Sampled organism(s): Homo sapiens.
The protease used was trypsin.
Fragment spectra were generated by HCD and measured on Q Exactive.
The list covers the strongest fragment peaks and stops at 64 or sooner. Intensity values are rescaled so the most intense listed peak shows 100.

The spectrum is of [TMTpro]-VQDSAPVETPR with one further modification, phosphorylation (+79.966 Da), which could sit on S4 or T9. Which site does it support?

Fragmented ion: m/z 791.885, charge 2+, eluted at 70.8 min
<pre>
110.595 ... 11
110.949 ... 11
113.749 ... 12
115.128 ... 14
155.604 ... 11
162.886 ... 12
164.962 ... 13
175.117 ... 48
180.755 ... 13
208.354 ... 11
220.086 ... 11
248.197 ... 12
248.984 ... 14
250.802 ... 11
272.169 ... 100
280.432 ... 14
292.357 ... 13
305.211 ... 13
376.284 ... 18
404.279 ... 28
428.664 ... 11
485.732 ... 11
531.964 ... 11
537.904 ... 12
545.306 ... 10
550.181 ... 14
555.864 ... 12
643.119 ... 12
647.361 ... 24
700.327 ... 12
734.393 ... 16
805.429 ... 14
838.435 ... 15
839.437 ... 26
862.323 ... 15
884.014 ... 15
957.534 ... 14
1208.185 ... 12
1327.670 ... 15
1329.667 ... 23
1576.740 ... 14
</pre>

Supporting ion data: b(4) at 734.393 and b(5) at 805.429. Fit: T9, not S4. The site turns out to be T9: [TMTpro]-VQDSAPVET[Phospho]PR.

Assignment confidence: near certain, 99%
Labelled peaks:
  272.169 y(2)
  175.117 y(1)
  404.279 b(1)
  647.361 b(3)
  376.284 a(1)
  734.393 b(4)
  838.435 y(8)-H3PO4
  805.429 b(5)
  305.211 intact tag